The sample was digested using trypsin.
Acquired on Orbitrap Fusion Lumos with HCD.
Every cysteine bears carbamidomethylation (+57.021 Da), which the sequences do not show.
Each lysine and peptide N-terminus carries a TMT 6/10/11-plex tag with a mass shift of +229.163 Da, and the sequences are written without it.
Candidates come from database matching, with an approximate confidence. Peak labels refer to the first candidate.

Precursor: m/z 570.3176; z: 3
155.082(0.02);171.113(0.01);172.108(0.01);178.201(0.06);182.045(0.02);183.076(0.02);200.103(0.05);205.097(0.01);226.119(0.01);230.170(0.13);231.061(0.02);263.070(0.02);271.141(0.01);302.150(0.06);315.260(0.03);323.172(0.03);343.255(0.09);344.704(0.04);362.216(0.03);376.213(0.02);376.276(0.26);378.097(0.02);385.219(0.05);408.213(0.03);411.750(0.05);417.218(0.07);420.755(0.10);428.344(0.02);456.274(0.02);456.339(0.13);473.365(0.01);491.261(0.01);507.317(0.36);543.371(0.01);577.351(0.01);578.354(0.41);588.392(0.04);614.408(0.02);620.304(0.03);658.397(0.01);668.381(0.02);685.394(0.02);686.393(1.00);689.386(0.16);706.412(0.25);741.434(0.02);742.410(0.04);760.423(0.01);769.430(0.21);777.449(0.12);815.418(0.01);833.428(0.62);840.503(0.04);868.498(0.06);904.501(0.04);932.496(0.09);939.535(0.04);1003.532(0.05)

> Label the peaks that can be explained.
- y1, 376.276
- y2, 507.317
- y3, 578.354
- y4, 706.412
- y5, 777.449
- b1, 343.255
- b2, 456.339
- b4, 686.393
- b5, 833.428
- b6, 932.496
- b7, 1003.532
- y4-NH3, 689.386
- y5-NH3, 760.423
- b4-H2O, 668.381
- b5-CH4SO, 769.430
- b5-H2O, 815.418
- b6-CH4SO, 868.498
- b7-CH4SO, 939.535
- a1, 315.260
- a2, 428.344
- a3, 543.371
- a4, 658.397
- a6, 904.501
- int. VA, 171.113
- int. AQ-CO, 172.108
- int. AQ, 200.103
- int. DD, 231.061
- int. DM[Oxidation], 263.070
- int. AQA, 271.141
- int. DDM[Oxidation], 378.097
- whole tag, 230.170

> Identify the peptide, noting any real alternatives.
LIDDM[Oxidation]VAQAMK, confident

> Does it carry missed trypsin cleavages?
There are none.

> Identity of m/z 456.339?
The annotation at m/z 456.339 is b2, which stands for the first 2 residues (LI), charge 1+.